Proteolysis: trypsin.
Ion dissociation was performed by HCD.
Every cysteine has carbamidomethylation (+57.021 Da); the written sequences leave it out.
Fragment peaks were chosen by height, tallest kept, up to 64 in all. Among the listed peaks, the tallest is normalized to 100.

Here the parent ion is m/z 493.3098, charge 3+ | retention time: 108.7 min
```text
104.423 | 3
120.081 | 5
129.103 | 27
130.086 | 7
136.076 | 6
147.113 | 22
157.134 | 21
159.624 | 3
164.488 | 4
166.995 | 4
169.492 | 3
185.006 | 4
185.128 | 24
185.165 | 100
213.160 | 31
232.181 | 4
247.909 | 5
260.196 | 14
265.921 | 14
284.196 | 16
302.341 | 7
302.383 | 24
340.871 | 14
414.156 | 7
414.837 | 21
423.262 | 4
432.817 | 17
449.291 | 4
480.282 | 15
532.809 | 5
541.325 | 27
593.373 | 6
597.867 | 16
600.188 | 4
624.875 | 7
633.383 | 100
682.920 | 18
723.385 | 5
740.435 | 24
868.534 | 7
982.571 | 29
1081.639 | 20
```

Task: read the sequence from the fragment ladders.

The precursor sits at m/z 493.3098 with charge 3+, so the neutral mass is 1476.908 Da.

Stepping through the y ions from the C-terminus, beginning from water plus a proton (19.018):
y1 147.113: +128.095 = K
y2 260.196: +113.083 = L/I
y3 423.262: +163.066 = Y
y4 480.282: +57.020 = G
y5 593.373: +113.091 = L/I
y6 740.435: +147.062 = F
y7 868.534: +128.099 = K
y8 982.571: +114.037 = N
y9 1081.639: +99.068 = V
Last y -> MH+ (whole peptide): 396.28 = a stretch that the mass alone does not identify

b ladder (N-terminus first), start = proton (1.007):
b2 213.160: +212.153 = a mass that would fit L/I + V
b3 284.196: +71.036 = A

Joining the ladders at b 284.196 and y 1081.639: 113.09 = L/I

What the steps support is [gap 212.153]ALVNKFLGYLK; they leave the rest open. Each L may be isoleucine.

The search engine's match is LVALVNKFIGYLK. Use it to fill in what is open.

212.153 Da is LV, whose residues add up to 212.152.
Peptide mass: 1476.907 Da (calculated).

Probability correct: 99%
Assignments: 120.08 = imm(F); 129.10 = y1-H2O; 130.09 = y1-NH3; 136.08 = imm(Y); 147.11 = y1; 157.13 = int AL-CO; 185.13 = int AL; 185.17 = a2; 213.16 = b2; 260.20 = y2; 284.20 = b3; 423.26 = y3; 480.28 = y4; 532.81 = y9-NH3++; 541.33 = y9++; 593.37 = y5; 597.87 = y10++; 624.88 = y11-NH3++; 633.38 = y11++; 682.92 = y12++; 740.44 = y6; 868.53 = y7; 982.57 = y8; 1081.64 = y9